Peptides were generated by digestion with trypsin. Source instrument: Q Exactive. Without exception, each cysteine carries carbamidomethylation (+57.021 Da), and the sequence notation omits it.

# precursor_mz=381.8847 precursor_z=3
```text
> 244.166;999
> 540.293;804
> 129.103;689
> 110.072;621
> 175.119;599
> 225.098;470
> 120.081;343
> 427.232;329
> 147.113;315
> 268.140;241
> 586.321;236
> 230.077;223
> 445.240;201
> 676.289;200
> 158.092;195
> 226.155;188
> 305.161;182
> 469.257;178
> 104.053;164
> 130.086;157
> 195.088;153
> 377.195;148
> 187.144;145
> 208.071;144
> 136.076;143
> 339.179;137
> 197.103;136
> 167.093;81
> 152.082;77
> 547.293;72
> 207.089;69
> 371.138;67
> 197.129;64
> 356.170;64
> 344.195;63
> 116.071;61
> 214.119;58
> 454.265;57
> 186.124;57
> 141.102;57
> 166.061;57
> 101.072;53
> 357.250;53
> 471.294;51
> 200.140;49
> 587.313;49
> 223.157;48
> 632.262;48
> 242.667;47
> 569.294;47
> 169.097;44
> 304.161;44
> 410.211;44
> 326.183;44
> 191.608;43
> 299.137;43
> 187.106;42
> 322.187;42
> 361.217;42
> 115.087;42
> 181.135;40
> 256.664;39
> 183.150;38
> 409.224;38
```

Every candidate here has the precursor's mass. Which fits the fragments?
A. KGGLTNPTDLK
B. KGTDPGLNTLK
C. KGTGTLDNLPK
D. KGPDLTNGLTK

Final answer: C, KGTGTLDNLPK.

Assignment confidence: 0.99
Fragment annotation: y1 147.113 | y2 244.166 | y3 357.250 | y4 471.294 | y5 586.321 | b2 186.124 | b4 344.195 | b5 445.240 | y1-H2O 129.103 | y1-NH3 130.086 | y2-H2O 226.155 | y4-NH3 454.265 | y5-NH3 569.294 | b2-NH3 169.097 | b4-H2O 326.183 | b5-H2O 427.232 | b5-H2O 2+ 214.119